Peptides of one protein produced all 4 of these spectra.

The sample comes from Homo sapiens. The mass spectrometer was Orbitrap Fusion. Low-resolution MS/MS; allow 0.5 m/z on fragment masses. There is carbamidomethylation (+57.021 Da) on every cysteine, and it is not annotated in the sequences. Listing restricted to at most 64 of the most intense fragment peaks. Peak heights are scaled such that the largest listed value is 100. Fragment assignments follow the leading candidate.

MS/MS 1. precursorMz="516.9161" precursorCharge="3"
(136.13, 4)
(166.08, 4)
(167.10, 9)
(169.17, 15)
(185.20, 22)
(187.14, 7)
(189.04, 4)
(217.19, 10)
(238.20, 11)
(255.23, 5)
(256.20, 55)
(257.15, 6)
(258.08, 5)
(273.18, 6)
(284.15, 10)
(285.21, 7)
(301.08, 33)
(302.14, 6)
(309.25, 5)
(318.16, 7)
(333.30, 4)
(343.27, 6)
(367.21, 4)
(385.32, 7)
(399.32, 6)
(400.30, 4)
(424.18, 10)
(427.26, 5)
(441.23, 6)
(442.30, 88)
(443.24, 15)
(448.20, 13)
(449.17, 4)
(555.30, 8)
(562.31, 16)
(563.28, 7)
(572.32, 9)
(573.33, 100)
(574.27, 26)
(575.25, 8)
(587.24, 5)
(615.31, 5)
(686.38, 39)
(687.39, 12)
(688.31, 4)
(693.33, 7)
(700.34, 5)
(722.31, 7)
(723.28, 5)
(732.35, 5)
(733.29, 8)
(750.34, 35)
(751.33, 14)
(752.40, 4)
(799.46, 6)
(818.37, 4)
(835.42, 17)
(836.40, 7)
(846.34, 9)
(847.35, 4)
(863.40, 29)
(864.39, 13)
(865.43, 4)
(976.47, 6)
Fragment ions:
* 185.20 = y1
* 256.20 = y2
* 385.32 = y3
* 442.30 = y4
* 573.33 = y5
* 686.38 = y6
* 799.46 = y7
* 301.08 = b2
* 448.20 = b3
* 562.31 = b4
* 750.34 = b6
* 863.40 = b7
* 976.47 = b8
* 167.10 = y1-H2O
* 238.20 = y2-H2O
* 555.30 = y5-H2O
* 284.15 = b2-NH3
* 732.35 = b6-H2O
* 733.29 = b6-NH3
* 273.18 = a2
* 424.18 = y4-H2O or b7-NH3 2+
* 443.24 = y4 13C
* 449.17 = b3 13C
* 563.28 = b4 13C
* 574.27 = y5 13C
* 687.39 = y6 13C
* 751.33 = b6 13C
* 864.39 = b7 13C
Best candidate: YHFNMGLLMGEAR(+10.01)
Est. probability: 99%

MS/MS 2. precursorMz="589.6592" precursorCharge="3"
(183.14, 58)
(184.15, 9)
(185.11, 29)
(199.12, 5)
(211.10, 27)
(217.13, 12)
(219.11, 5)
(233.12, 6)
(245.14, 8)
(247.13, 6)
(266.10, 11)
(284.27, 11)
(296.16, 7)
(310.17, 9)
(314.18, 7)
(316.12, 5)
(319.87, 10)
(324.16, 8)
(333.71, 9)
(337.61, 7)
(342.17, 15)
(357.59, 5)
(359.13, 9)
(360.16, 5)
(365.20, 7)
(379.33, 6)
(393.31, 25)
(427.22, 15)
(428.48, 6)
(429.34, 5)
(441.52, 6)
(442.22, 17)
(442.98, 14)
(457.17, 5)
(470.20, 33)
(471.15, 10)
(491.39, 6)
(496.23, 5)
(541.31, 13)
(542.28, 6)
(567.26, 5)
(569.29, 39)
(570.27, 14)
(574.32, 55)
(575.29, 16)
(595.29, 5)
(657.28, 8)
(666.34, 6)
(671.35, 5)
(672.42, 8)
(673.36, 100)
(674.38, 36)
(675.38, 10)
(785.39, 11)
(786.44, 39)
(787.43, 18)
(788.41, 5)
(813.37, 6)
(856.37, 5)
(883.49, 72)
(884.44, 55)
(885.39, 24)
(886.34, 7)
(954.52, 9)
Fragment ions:
* 185.11 = y1
* 427.22 = y3
* 574.32 = y4
* 673.36 = y5
* 786.44 = y6
* 883.49 = y7
* 954.52 = y8
* 342.17 = b3
* 470.20 = b4
* 569.29 = b5
* 666.34 = b6
* 333.71 = b6 2+
* 813.37 = b7
* 491.39 = b9 2+
* 296.16 = y2-H2O
* 324.16 = b3-H2O
* 541.31 = a5
* 442.22 = y7 2+ or a4
* 471.15 = b4 13C
* 570.27 = b5 13C
* 575.29 = y4 13C
* 674.38 = y5 13C
* 787.43 = y6 13C
Best candidate: GFHQVPFAPIVFIER(+10.01)
Est. probability: 99%

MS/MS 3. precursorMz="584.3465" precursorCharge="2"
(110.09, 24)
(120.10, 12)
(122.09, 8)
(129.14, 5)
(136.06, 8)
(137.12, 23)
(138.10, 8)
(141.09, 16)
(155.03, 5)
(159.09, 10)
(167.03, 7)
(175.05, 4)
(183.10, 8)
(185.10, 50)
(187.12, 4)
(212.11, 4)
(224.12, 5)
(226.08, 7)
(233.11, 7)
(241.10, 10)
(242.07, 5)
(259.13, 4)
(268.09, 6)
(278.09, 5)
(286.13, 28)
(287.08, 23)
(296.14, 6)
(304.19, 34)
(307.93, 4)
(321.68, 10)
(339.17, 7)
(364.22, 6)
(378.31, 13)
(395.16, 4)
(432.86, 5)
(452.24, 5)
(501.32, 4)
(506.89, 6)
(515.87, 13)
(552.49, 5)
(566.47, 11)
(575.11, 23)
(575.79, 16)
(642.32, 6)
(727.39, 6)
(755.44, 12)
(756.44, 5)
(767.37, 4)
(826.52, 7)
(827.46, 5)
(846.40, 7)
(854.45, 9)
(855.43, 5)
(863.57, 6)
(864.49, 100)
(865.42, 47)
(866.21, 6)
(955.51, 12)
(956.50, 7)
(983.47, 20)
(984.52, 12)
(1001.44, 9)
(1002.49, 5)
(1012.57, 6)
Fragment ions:
* 185.10 = y1
* 767.37 = y6
* 864.49 = y7
* 432.86 = y7 2+
* 515.87 = y8 2+
* 304.19 = b2
* 642.32 = b5
* 321.68 = b5 2+
* 755.44 = b6
* 378.31 = b6 2+
* 854.45 = b7
* 983.47 = b8
* 167.03 = y1-H2O
* 296.14 = y2-H2O
* 395.16 = y3-H2O
* 846.40 = y7-H2O
* 1012.57 = y8-H2O
* 286.13 = b2-H2O
* 826.52 = a7
* 955.51 = a8
* 575.11 = precursor-H2O 2+
* 756.44 = b6 13C
* 855.43 = b7 13C
* 865.42 = y7 13C
* 984.52 = b8 13C
Best candidate: HR(+10.01)PQLLVER(+10.01)
Est. probability: 99%

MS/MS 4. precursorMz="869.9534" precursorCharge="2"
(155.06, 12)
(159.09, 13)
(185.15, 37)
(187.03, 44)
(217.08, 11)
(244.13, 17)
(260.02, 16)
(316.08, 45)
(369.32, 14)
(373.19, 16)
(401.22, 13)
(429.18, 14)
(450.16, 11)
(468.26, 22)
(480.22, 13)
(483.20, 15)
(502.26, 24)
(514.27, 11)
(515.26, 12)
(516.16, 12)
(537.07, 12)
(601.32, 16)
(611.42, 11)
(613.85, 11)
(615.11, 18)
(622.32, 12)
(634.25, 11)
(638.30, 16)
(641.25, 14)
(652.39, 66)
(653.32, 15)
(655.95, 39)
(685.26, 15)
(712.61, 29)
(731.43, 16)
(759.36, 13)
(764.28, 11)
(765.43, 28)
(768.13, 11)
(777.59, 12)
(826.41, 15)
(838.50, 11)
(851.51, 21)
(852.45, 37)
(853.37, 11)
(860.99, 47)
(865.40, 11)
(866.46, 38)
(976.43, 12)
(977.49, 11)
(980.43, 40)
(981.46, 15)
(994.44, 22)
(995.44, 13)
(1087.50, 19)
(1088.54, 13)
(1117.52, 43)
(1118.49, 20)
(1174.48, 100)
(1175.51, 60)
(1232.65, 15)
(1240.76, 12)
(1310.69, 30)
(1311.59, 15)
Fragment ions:
* 185.15 = y1
* 468.26 = y3
* 652.39 = y5
* 765.43 = y6
* 866.46 = y7
* 980.43 = y8
* 1117.52 = y9
* 1174.48 = y10
* 1310.69 = y11
* 655.95 = y11 2+
* 712.61 = y12 2+
* 187.03 = b2
* 316.08 = b3
* 429.18 = b4
* 622.32 = b6
* 759.36 = b7
* 1087.50 = b10
* 450.16 = y3-H2O
* 401.22 = a4
* 860.99 = precursor-H2O 2+
* 653.32 = y5 13C
* 981.46 = y8 13C
* 1088.54 = b10 13C
* 1118.49 = y9 13C
* 1175.51 = y10 13C
* 1311.59 = y11 13C
Best candidate: GEELK(+8.01)GHNTLPSPWR(+10.01)
Est. probability: 99%

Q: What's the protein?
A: Glutamine--tRNA ligase (QARS1, P47897).

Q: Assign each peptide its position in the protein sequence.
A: HRPQLLVER (133-141), YHFNMGLLMGEAR (142-154), GEELKGHNTLPSPWR (362-376), GFHQVPFAPIVFIER (602-616).

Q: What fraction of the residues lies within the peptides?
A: The peptides include 52 of the 775 residues of the protein (7%).